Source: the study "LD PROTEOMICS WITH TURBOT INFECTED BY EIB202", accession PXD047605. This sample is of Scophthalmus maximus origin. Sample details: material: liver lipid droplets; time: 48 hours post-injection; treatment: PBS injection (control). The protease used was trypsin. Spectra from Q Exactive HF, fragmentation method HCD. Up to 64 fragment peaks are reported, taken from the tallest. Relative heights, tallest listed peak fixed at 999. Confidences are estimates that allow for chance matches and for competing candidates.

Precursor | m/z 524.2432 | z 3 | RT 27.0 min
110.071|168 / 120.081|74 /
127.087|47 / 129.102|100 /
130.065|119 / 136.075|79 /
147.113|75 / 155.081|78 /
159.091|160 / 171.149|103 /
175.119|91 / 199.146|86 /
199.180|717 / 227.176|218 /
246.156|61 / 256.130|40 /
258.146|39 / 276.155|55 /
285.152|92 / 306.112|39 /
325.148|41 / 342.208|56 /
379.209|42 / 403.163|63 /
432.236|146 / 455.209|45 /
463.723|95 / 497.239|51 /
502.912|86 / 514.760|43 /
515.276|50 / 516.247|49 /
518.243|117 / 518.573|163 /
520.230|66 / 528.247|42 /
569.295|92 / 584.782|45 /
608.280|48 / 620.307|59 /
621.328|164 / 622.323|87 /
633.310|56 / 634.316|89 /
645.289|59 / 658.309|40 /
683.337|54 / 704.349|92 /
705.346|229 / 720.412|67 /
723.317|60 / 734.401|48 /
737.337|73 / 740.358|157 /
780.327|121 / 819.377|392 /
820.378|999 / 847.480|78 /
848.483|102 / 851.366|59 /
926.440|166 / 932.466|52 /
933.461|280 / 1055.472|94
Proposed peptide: PGTM[Oxidation]IEWGNHWAR
Confidence in the match: confident
Alternatives: none found
Modified residues: oxidation on M4
Chemical formula: C70H99N21O19S
Monoisotopic mass: 1569.7147 Da
Precursor mass error: -4.4 ppm
Measured neutral mass: 1569.708 Da
Peaks accounted for:
110.071|168 imm. H / 120.081|74 unknown /
127.087|47 a_2 / 129.102|100 unknown /
130.065|119 unknown / 136.075|79 unknown /
147.113|75 unknown / 155.081|78 b_2 /
159.091|160 imm. W / 171.149|103 unknown /
175.119|91 y_1 / 199.146|86 unknown /
199.180|717 unknown / 227.176|218 unknown /
246.156|61 y_2 / 256.130|40 b_3 /
258.146|39 unknown / 276.155|55 unknown /
285.152|92 y_4^2 / 306.112|39 internal-GTM[Oxidation] /
325.148|41 unknown / 342.208|56 unknown /
379.209|42 unknown / 403.163|63 b_4 /
432.236|146 y_3 / 455.209|45 y_7-NH3^2 /
463.723|95 y_7^2 / 497.239|51 unknown /
502.912|86 precursor-CH4SO^3 / 514.760|43 unknown /
515.276|50 unknown / 516.247|49 b_5 /
518.243|117 precursor-H2O^3 / 518.573|163 precursor-NH3^3 /
520.230|66 unknown / 528.247|42 y_8^2 /
569.295|92 y_4 / 584.782|45 y_9^2 /
608.280|48 unknown / 620.307|59 unknown /
621.328|164 unknown / 622.323|87 unknown /
633.310|56 unknown / 634.316|89 unknown /
645.289|59 b_6 / 658.309|40 y_10^2 /
683.337|54 y_5 / 704.349|92 unknown /
705.346|229 unknown / 720.412|67 unknown /
723.317|60 unknown / 734.401|48 unknown /
737.337|73 y_12^2 / 740.358|157 y_6 /
780.327|121 unknown / 819.377|392 unknown /
820.378|999 unknown / 847.480|78 unknown /
848.483|102 unknown / 851.366|59 unknown /
926.440|166 y_7 / 932.466|52 unknown /
933.461|280 unknown / 1055.472|94 y_8